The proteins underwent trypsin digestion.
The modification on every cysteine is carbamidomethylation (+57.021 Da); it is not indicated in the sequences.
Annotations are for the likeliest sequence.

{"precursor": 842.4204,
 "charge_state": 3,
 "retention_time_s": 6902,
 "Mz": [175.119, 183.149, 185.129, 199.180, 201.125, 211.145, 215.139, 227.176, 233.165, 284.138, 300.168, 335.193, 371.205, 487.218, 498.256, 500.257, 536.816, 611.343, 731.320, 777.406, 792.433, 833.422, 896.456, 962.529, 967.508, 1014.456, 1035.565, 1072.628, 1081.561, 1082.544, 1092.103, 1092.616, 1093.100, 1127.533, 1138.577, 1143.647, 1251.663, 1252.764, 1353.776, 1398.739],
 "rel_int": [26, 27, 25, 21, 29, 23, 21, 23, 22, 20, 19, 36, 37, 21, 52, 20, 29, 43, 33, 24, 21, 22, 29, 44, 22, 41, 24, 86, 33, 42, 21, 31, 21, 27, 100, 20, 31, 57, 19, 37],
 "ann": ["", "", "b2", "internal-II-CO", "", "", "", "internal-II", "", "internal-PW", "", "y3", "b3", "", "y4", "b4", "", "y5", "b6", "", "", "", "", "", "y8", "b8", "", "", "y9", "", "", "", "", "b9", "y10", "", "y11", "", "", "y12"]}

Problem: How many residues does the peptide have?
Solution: 21 amino acid residues.

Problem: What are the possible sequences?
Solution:
1. IAWEACPWLFLGNDQIIYSTK | 0.99

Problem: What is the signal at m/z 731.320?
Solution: The ion b6 gives the peak at m/z 731.320; it corresponds to the first 6 residues (IAWEAC), charge 1+.

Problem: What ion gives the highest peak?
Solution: The ion observed at m/z 1138.577 is y10. It represents the last 10 residues (GNDQIIYSTK), charge 1+.

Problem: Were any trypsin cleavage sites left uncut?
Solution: No missed sites.